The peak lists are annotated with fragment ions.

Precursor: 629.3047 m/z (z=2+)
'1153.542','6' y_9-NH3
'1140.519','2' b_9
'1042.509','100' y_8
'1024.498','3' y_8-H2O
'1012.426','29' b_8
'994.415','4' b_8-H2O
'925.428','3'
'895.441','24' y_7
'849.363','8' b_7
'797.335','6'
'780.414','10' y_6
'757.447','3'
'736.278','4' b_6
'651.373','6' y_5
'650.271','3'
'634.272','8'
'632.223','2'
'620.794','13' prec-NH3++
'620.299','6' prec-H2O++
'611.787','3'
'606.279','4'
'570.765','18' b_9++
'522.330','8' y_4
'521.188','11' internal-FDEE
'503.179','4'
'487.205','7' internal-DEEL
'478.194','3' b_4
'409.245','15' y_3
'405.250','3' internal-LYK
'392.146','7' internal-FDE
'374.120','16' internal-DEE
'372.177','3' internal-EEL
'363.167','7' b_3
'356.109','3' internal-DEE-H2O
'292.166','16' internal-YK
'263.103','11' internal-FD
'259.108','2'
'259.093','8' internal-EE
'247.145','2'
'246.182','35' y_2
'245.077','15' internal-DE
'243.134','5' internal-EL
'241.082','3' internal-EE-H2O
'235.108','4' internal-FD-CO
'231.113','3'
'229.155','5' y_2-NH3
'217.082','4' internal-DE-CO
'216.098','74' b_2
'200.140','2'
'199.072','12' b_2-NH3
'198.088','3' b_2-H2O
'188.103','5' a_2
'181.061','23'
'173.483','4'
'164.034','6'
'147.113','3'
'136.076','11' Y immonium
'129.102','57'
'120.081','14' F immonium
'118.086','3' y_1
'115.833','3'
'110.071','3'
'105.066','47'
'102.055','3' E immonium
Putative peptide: SQFDEELYKV
Posterior probability: 99%
Modified residues: none; Chemical formula: C57H84N12O20; Calculated monoisotopic mass: 1256.5925 Da; Bonds covered: 8 of 9; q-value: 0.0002; Protein: Serine--tRNA ligase, cytoplasmic (SARS1, P49591); Taxon: Homo sapiens; Observed mass: 1256.595 Da; Residues whose order the peaks leave open: S1-Q2

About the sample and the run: The analysed material came from Homo sapiens. The sample: run type: fraction series; strain: SK-N-MC expressing HLA-A*02:01; material: cells; health: Ewing sarcoma; treatment: interferon gamma; dose: 100 IU/mL; time: 24 h; extract: HLA class I peptides (bb7.2 immunoprecipitation); fraction: 1. The peptides were analyzed without enzymatic digestion. Fragmentation was carried out by HCD, with Orbitrap Fusion as the instrument.